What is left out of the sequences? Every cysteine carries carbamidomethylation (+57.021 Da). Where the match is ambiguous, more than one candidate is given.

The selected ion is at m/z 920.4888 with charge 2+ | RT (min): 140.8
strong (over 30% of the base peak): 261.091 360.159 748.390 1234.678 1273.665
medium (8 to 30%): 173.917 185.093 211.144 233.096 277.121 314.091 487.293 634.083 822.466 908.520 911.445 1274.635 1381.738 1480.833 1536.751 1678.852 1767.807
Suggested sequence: EMVVFPLLYPEVFEK - highly likely
PTMs: none | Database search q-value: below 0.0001 | Source protein: ATPase family AAA domain-containing protein 2 (Atad2, Q8CDM1) | Protein's organism: Mus musculus | Residues the ladder does not order: E1-M2, P6-L8, P10-K15
Ions assigned: int. PL (211.14), a2 (233.10), b2 (261.09), int. FE (277.12), b3 (360.16), int. PLLY (487.29), y6 (748.39), y7 (911.45), y10 (1234.68), y11 (1381.74), y12 (1480.83)

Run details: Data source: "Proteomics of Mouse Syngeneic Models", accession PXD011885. Species: Mus musculus. Sample conditions: strain: A20; tumor type: B cell lymphoma; extract: membrane-enriched fraction. Digestion protease: trypsin. The instrument was Q Exactive, and the fragmentation method was HCD.